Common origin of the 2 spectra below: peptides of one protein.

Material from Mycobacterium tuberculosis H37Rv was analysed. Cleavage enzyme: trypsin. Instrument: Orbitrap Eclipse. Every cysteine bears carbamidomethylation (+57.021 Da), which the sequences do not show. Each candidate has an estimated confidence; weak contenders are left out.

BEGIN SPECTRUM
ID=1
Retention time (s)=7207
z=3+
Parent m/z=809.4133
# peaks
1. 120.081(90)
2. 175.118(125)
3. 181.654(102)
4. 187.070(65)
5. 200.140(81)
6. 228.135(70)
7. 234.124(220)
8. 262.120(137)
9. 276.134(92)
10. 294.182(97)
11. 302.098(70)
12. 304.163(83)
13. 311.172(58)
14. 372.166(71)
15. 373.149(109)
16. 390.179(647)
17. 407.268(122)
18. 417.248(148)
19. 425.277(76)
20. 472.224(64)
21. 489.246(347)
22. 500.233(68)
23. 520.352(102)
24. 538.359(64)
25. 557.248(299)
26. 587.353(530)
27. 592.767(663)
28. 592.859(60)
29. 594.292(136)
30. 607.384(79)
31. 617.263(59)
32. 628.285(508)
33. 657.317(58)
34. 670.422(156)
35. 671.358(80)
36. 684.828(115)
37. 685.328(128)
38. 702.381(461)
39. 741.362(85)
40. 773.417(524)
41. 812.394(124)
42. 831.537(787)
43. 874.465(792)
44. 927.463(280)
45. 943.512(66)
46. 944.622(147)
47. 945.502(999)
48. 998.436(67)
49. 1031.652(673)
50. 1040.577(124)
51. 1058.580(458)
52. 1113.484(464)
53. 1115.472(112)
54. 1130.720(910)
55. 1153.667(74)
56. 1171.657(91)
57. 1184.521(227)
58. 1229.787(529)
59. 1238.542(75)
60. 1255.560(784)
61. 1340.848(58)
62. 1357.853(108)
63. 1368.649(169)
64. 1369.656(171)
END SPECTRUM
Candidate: VPNPGEFADADAALLATADGLLER (prob. 98%)
Fragment ions:
175.118 y1
304.163 y2
417.248 y3
587.353 y5
294.182 y5²⁺
702.381 y6
773.417 y7
874.465 y8
945.502 y9
1058.580 y10
1171.657 y11
311.172 b3
594.292 b6
741.362 b7
812.394 b8
1113.484 b11
1184.521 b12
1255.560 b13
1368.649 b14
1040.577 y10-H2O
1153.667 y11-H2O
1238.542 b13-NH3
187.070 GE internal
302.098 DAD internal
120.081 immonium F
1369.656 b14 isotope
Probably mixed in: NFQVVSIPTLILFK/2 at m/z 809.98, with b2 262.120, b3 390.179, y3 407.268, b4 489.246, y4 520.352, y7 831.537, y8 944.622, y9 1031.652, y10 1130.720, y11 1229.787, y12 1357.853

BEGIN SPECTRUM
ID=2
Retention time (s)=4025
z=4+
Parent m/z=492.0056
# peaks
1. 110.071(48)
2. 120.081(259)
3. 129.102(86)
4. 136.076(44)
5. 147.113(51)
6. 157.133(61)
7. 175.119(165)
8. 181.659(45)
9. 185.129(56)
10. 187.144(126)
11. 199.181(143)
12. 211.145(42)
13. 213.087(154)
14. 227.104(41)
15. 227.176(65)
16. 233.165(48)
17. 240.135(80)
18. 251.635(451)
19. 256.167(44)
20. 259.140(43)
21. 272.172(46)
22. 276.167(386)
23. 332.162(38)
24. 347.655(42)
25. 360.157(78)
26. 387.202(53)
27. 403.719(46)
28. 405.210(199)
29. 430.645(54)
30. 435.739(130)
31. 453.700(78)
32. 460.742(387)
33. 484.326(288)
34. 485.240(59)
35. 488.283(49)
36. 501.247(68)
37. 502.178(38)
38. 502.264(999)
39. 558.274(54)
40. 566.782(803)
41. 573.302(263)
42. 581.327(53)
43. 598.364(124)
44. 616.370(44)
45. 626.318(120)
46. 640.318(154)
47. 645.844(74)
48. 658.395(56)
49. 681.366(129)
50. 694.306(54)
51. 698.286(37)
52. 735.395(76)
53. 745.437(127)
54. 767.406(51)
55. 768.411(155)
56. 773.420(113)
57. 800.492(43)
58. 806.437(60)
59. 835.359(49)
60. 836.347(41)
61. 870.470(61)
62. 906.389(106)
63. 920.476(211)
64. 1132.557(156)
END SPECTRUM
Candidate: LLAHYHANPDFIAPETR (prob. 99%)
Fragment ions:
175.119 y1
276.167 y2
405.210 y3
502.264 y4
251.635 y4²⁺
573.302 y5
227.176 b2
735.395 b6
806.437 b7
403.719 b7²⁺
920.476 b8
460.742 b8²⁺
1132.557 b10
566.782 b10²⁺
640.318 b11²⁺
259.140 y2-NH3
387.202 y3-H2O
485.240 y4-NH3
558.274 b10-NH3²⁺
199.181 a2
157.133 LA-CO internal
185.129 LA internal
213.087 PD internal
227.104 PE internal
360.157 PDF internal
110.071 immonium H
120.081 immonium F
136.076 immonium Y

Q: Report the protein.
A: Methionine--tRNA ligase (metG, P9WFU5).

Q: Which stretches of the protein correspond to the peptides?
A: LLAHYHANPDFIAPETR (173-189), VPNPGEFADADAALLATADGLLER (374-397).

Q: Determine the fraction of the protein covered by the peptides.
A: Out of 519 residues, 41; that is 8%.